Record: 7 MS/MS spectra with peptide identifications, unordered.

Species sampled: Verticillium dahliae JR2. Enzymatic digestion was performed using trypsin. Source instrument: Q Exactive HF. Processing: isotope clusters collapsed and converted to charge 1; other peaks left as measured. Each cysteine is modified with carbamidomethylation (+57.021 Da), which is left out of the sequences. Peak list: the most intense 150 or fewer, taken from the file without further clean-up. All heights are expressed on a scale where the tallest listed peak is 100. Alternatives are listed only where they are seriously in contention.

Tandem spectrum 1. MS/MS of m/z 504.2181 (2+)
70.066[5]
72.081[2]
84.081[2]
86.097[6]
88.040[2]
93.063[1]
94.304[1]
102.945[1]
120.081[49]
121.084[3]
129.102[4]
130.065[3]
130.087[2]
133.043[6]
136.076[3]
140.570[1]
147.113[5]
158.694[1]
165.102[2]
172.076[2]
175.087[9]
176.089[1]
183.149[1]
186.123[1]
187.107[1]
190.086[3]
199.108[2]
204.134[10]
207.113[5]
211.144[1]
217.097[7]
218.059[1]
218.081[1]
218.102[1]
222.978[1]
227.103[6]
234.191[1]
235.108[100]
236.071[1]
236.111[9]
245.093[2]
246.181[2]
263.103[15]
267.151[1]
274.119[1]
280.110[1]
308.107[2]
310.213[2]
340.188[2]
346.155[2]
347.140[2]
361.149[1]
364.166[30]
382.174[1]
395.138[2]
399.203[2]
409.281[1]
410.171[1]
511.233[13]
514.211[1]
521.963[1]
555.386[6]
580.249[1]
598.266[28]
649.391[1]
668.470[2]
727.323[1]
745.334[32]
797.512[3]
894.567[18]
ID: DFFSFCGK
Posterior probability: 99%
Alternative assignments: none found
Fragment ions: y1 (147.11), y2 (204.13), y3 (364.17), y4 (511.23), y5 (598.27), y6 (745.33), b2 (263.10), b3 (410.17), y1-H2O (129.10), y1-NH3 (130.09), y2-H2O (186.12), y2-NH3 (187.11), y3-H2O (346.16), y3-NH3 (347.14), y5-H2O (580.25), y6-H2O (727.32), b2-H2O (245.09), a1 (88.04), a2 (235.11), a3 (382.17), internal CG (218.06), internal FC-CO (280.11), internal FC (308.11), internal SFC (395.14), imm(K-NH3) (84.08), imm(F) (120.08), imm(C(cam)) (133.04), imm(F) M+1 (121.08), a2 M+1 (236.11)

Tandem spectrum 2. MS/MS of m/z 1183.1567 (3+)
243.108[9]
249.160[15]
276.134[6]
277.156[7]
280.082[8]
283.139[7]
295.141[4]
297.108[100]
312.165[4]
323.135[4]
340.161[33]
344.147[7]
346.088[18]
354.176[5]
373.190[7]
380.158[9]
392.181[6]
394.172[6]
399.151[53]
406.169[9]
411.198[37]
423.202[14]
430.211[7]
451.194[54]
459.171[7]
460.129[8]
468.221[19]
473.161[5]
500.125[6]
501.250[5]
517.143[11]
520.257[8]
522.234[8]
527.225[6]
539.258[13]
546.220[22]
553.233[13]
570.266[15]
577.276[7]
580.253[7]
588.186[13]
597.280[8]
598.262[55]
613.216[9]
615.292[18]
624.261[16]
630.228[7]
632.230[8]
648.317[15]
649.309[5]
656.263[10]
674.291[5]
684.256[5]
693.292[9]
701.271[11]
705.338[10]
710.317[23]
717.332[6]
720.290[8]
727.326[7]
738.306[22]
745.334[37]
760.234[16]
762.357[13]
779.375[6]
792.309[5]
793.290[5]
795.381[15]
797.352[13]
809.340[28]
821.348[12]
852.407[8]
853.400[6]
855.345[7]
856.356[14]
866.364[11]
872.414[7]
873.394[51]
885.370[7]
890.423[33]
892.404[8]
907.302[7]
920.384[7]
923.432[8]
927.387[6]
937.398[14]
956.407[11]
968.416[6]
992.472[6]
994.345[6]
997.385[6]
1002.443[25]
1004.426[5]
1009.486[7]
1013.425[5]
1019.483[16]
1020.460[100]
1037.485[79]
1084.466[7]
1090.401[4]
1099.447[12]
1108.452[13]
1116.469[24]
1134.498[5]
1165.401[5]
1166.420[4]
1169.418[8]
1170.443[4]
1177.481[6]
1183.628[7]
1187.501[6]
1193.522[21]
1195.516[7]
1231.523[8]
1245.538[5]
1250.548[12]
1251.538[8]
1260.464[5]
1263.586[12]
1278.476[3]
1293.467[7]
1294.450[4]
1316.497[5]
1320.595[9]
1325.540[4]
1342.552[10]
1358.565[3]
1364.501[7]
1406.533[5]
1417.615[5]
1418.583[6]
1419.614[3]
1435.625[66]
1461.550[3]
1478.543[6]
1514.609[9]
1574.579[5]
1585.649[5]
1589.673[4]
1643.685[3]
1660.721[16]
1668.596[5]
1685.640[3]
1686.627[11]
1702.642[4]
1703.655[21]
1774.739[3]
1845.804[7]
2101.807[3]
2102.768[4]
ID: NAGPGAFFQFPEGDPGANAGAGNSFGDAGNDDDLYD
Posterior probability: 90%
Alternative assignments: none found
Fragment ions: y2 (297.11), y9 (997.39), y11 (1169.42), y12 (1316.50), y15 (1574.58), y17 (1702.64), b3 (243.11), b4 (340.16), b6 (468.22), b7 (615.29), b8 (762.36), b9 (890.42), b10 (1037.49), b12 (1263.59), b13 (1320.60), b14 (1435.63), b16 (1589.67), b17 (1660.72), b19 (1845.80), y3-H2O (392.18), y17-NH3 (1685.64), b4-NH3 (323.14), b5-NH3 (380.16), b6-NH3 (451.19), b7-H2O (597.28), b7-NH3 (598.26), b8-NH3 (745.33), b9-H2O (872.41), b9-NH3 (873.39), b10-H2O (1019.48), b10-NH3 (1020.46), b14-H2O (1417.62), b14-NH3 (1418.58), b17-NH3 (1643.69), a4 (312.17), a10 (1009.49), parent-NH3 3+ (1177.48), internal LY-CO (249.16), internal FQ (276.13), internal LY (277.16), internal AGPG (283.14), internal DDL (344.15), internal DDD (346.09), internal PEGD (399.15), internal GNSF (406.17), internal PGANA (411.20), internal FFQ (423.20), internal DDDL (459.17), internal NDDD (460.13), internal FQFP (520.26), internal PGAFFQ (648.32)

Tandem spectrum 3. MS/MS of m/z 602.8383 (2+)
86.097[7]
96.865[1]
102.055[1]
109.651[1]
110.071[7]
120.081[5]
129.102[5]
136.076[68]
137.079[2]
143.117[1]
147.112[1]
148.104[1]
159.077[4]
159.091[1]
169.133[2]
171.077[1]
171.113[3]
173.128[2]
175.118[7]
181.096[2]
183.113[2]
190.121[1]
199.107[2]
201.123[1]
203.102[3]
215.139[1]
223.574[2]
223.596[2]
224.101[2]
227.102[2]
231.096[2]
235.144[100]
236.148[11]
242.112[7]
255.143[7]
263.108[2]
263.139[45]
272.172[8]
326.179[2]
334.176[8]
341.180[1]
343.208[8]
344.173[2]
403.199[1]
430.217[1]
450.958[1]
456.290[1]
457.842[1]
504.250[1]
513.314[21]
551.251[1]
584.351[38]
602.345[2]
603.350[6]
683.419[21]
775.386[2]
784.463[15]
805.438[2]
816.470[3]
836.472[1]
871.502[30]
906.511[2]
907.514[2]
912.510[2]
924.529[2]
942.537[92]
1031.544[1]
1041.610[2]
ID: YVASTVAGLAPR
Posterior probability: 99%
Alternative assignments: none found
Fragment ions: y1 (175.12), y2 (272.17), y3 (343.21), y4 (456.29), y5 (513.31), y6 (584.35), y7 (683.42), y8 (784.46), y9 (871.50), y10 (942.54), y11 (1041.61), b2 (263.14), b3 (334.18), y2-NH3 (255.14), y3-NH3 (326.18), y10-H2O (924.53), b4-H2O (403.20), b5-H2O (504.25), a2 (235.14), internal VA-CO (143.12), internal AS (159.08), internal VA (171.11), internal TV-CO (173.13), internal TV-H2O (183.11), internal TV (201.12), imm(L/I) (86.10), imm(Y) (136.08), imm(Y) M+1 (137.08), a2 M+1 (236.15)

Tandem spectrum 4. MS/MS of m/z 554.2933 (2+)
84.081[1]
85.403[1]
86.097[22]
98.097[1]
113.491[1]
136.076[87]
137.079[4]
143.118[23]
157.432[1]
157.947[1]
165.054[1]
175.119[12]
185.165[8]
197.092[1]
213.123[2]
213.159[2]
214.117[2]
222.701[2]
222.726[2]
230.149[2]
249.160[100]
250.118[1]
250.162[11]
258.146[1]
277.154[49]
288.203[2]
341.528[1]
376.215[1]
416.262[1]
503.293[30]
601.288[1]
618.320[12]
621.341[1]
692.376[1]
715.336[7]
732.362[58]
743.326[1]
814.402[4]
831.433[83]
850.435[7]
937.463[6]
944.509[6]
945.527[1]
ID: YLVNDSQLR
Posterior probability: 99%
Alternative assignments: none found
Fragment ions: y1 (175.12), y2 (288.20), y3 (416.26), y4 (503.29), y5 (618.32), y6 (732.36), y7 (831.43), y8 (944.51), b2 (277.15), y5-NH3 (601.29), y6-NH3 (715.34), y7-NH3 (814.40), a2 (249.16), internal LV-CO (185.17), internal LV (213.16), internal VN (214.12), imm(L/I) (86.10), imm(Y) (136.08), imm(Y) M+1 (137.08), a2 M+1 (250.16)

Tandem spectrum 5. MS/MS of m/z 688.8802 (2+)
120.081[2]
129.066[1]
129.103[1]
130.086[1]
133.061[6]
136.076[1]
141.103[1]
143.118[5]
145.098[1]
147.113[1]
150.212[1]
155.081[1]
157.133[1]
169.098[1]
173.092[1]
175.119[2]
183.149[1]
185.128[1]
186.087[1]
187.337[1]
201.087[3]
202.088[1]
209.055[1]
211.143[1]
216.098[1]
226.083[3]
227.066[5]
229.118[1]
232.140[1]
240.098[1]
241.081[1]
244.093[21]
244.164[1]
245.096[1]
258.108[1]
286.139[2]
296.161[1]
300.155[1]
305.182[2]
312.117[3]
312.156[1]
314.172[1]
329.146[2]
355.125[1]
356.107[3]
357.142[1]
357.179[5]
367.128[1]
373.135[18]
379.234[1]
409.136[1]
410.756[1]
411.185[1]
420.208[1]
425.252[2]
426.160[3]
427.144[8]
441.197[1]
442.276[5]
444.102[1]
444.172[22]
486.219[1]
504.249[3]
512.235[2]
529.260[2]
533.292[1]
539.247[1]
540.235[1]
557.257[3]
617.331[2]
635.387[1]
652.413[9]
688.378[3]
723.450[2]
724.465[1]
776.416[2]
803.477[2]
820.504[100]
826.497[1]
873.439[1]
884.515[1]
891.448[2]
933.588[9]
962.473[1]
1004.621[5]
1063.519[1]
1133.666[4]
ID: DQEALPAPLPLGR
Posterior probability: 99%
Alternative assignments: none found
Fragment ions: y1 (175.12), y2 (232.14), y4 (442.28), y6 (652.41), y7 (723.45), y8 (820.50), y8 2+ (410.76), y9 (933.59), y10 (1004.62), y11 (1133.67), b2 (244.09), b3 (373.14), b4 (444.17), b5 (557.26), y4-NH3 (425.25), y6-NH3 (635.39), y8-NH3 (803.48), b2-H2O (226.08), b2-NH3 (227.07), b3-H2O (355.13), b3-NH3 (356.11), b4-H2O (426.16), b4-NH3 (427.14), b5-H2O (539.25), b5-NH3 (540.24), a2 (216.10), a5 (529.26), internal PA-CO (141.10), internal AL-CO (157.13), internal PA (169.10), internal EA-CO (173.09), internal LP-CO (183.15), internal AL (185.13), internal EA (201.09), internal LP (211.14), internal QE-H2O (240.10), internal QE (258.11), internal EAL-H2O (296.16), internal EAL (314.17), internal QEA (329.15), internal LPAP (379.23), b2 M+1 (245.10)

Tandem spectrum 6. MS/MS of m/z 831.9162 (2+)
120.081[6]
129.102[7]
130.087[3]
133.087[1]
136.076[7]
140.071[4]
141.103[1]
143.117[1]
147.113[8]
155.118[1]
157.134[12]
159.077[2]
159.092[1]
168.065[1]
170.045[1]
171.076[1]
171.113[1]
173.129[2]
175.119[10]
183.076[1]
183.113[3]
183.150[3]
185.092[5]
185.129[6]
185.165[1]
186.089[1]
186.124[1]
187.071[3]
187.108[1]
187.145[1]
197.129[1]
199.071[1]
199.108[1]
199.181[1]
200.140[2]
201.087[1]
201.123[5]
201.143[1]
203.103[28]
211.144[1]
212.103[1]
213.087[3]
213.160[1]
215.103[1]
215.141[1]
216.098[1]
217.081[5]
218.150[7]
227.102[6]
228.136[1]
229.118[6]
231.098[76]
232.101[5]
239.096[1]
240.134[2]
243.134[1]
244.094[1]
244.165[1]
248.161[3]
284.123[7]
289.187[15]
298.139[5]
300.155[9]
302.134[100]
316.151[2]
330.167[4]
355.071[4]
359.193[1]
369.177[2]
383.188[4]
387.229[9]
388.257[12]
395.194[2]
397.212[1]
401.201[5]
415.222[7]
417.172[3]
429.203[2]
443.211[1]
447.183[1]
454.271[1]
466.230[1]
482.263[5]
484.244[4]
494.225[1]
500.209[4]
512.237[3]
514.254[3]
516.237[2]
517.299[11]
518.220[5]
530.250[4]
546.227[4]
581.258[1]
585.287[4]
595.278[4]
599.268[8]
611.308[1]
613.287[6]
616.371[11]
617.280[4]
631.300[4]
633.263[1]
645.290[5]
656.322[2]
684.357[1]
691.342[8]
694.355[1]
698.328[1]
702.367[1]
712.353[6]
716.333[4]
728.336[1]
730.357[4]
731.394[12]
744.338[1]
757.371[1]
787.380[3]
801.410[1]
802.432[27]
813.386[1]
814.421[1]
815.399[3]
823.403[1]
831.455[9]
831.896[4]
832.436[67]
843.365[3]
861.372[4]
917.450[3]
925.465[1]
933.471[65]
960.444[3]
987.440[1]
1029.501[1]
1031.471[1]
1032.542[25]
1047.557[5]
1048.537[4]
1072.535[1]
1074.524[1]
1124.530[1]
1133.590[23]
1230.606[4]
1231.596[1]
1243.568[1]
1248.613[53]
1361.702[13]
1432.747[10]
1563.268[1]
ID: TEAIDTVMADVEVAAK
Posterior probability: 99%
Alternative assignments: none found
Fragment ions: y1 (147.11), y2 (218.15), y3 (289.19), y4 (388.26), y5 (517.30), y6 (616.37), y7 (731.39), y8 (802.43), y9 (933.47), y10 (1032.54), y11 (1133.59), y12 (1248.61), y13 (1361.70), y14 (1432.75), b2 (231.10), b3 (302.13), b4 (415.22), b5 (530.25), b6 (631.30), b7 (730.36), y1-H2O (129.10), y1-NH3 (130.09), y2-H2O (200.14), y2-NH3 (201.12), y12-H2O (1230.61), b2-H2O (213.09), b3-H2O (284.12), b4-H2O (397.21), b5-H2O (512.24), b6-H2O (613.29), b7-H2O (712.35), a2 (203.10), a7 (702.37), parent-NH3 2+ (823.40), internal VA-CO (143.12), internal AI-CO (157.13), internal AD-CO (159.08), internal VA (171.11), internal EA-H2O (183.08), internal AI (185.13), internal AD (187.07), internal DV-CO (187.11), internal DT-H2O (199.07), internal EA (201.09), internal DV (215.10), internal DT (217.08), internal ID (229.12), internal DTV-H2O (298.14), internal AID (300.16), internal DTV (316.15), internal IDT (330.17), internal AIDT (401.20), internal DVEV (443.21), b2 M+1 (232.10)

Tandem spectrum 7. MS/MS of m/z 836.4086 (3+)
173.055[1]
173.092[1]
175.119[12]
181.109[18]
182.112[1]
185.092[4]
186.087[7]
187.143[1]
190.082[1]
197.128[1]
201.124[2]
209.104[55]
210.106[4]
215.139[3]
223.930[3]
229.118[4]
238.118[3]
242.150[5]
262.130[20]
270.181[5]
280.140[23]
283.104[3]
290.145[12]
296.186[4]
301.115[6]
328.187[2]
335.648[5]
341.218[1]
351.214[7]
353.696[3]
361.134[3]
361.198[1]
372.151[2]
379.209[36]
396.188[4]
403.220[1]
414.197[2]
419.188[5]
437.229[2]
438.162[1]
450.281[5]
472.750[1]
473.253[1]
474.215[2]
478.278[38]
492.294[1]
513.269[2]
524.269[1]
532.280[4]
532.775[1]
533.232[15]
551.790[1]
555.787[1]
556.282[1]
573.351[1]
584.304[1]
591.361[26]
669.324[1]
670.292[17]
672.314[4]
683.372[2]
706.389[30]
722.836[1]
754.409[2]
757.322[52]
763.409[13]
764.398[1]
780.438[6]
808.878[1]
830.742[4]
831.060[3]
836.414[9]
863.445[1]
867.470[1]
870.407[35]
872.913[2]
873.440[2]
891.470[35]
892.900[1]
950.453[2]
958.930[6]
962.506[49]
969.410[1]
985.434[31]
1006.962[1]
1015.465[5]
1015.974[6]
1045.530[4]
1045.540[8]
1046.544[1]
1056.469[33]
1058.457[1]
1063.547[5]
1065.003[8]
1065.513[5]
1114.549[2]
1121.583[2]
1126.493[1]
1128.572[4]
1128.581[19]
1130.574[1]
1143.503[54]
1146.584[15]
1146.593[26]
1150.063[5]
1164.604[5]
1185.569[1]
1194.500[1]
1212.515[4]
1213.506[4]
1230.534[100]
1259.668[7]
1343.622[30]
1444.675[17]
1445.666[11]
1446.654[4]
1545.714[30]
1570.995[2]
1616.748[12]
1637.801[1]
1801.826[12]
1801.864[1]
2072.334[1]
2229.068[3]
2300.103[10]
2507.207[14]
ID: HAAVVLDGQATTLSSADISHNEDR
Posterior probability: 99%
Alternative assignments: none found
Fragment ions: y1 (175.12), y2 (290.15), y3 (419.19), y4 (533.23), y5 (670.29), y5 2+ (335.65), y6 (757.32), y7 (870.41), y8 (985.43), y9 (1056.47), y10 (1143.50), y11 (1230.53), y12 (1343.62), y12 2+ (672.31), y13 (1444.68), y13 2+ (722.84), y14 (1545.71), y15 (1616.75), y15 2+ (808.88), y16 2+ (872.91), y17 (1801.83), y18 2+ (958.93), y19 2+ (1015.47), y20 2+ (1065.00), y21 2+ (1114.55), y22 2+ (1150.06), y23 2+ (1185.57), b2 (209.10), b3 (280.14), b4 (379.21), b5 (478.28), b6 (591.36), b6 2+ (296.19), b7 (706.39), b7 2+ (353.70), b8 (763.41), b9 (891.47), b10 (962.51), b11 (1063.55), b11 2+ (532.28), b12 (1164.60), b17 (1637.80), y11-H2O (1212.52), y17-NH3 2+ (892.90), y19-NH3 2+ (1006.96), b3-H2O (262.13), b4-H2O (361.20), b6-H2O (573.35), b9-H2O 2+ (437.23), b10-H2O 2+ (472.75), b11-H2O (1045.54), b12-H2O (1146.59), b13-H2O (1259.67), a2 (181.11), a4 (351.21), a5 (450.28), parent-NH3 3+ (830.74), parent 3+ (836.41), parent (2507.21), internal DG (173.06), internal AT (173.09), internal GQ (186.09), internal TL-CO (187.14), internal TL-H2O (197.13), internal LS (201.12), internal TL (215.14), internal LD (229.12), internal AAV (242.15), internal AVV (270.18), internal DGQ (301.12), internal VLD (328.19), internal AAVV (341.22), internal SSAD (361.13), internal DGQA (372.15), internal TTLS (403.22), internal LDGQ (414.20), a2 M+1 (182.11), b2 M+1 (210.11), b10-H2O 2+ M+1 (473.25), y19 2+ M+1 (1015.97), b11-H2O M+1 (1046.54), y20 2+ M+1 (1065.51)